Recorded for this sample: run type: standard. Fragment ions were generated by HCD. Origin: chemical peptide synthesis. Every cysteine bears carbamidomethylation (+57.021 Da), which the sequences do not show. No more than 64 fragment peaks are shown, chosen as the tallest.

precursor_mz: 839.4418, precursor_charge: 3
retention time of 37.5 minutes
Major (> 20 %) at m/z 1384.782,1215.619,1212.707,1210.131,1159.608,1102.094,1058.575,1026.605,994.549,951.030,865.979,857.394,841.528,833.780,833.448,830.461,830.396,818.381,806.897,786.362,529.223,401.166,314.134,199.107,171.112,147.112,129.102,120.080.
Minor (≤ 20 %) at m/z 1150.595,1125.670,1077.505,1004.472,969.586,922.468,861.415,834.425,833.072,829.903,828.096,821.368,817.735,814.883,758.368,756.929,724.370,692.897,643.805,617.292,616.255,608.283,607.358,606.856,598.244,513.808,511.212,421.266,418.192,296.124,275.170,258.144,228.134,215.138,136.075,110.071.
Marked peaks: 147.11: y1, 275.17: y2, 841.53: y7, 421.27: y7++, 969.59: y8, 1026.61: y9, 513.81: y9++, 1125.67: y10, 1212.71: y11, 606.86: y11++, 1384.78: y13, 692.90: y13++, 756.93: y14++, 830.46: y15++, 865.98: y16++, 951.03: y18++, 994.55: y19++, 1058.58: y20++, 1102.09: y21++, 1159.61: y22++, 1210.13: y23++, 199.11: b2, 314.13: b3, 401.17: b4, 529.22: b5, 616.26: b6, 786.36: b8, 857.39: b9, 1004.47: b10, 129.10: y1-H2O, 258.14: y2-NH3, 1150.60: y22-H2O++, 296.12: b3-H2O, 511.21: b5-H2O, 598.24: b6-H2O, 171.11: a2, 758.37: a8, 228.13: internal-VQ, 120.08: immonium F, 607.36: y11++ iso1
Likeliest peptide: PTDSQSGIAFQTASVGQPLRTVQK (confidence 99%)
Modified residues: none | Theoretical neutral mass: 2515.3031 Da | Precursor mass error: +0.2 ppm | Neutral mass: 2515.304 Da | Stretches of unproven order: G7-I8, T12-A13, P18-V22